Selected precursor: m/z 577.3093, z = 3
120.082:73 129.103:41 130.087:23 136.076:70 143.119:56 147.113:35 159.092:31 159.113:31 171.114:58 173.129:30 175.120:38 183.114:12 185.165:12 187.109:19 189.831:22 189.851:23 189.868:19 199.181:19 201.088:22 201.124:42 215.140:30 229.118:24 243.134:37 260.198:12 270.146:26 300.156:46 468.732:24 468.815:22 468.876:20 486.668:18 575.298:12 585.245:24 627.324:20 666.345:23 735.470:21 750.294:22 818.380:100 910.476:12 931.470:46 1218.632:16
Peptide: VAEVLSSLLGGEGHFSK
Assignment confidence: 99%
Chemical formula: C77H124N20O25
Mass error: +0.8 ppm
Share of listed intensity explained: 43%
Backbone bonds with an ion: 8 of 16
Source protein: FAST kinase domain-containing protein 2, mitochondrial (FASTKD2, Q9NYY8)
Position in protein: 578-594
Stretches of unproven order: V1-A2, S6-L8, G10-E12, G13-S16
Fragment matches:
147.113 → y1 +K
575.298 → y5
818.380 → y8 +GGE
931.470 → y9 +L
1218.632 → y12 +SSL
666.345 → y13^2 +L
171.114 → b2 +VA
300.156 → b3 +E
129.103 → y1-H2O
130.087 → y1-NH3
143.119 → a2
120.082 → immonium F

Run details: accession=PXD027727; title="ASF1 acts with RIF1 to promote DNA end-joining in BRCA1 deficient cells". The sample was obtained from Homo sapiens. Sample conditions: strain: HEK293T; material: cells; genotype: SFB tag knock-in at endogenous RIF1 N-terminus; treatment: bait: SFB-RIF1; extract: chromatin fraction, tandem affinity purification. Peptides were produced with trypsin as the protease. Recorded with HCD fragmentation (instrument: Q Exactive HF).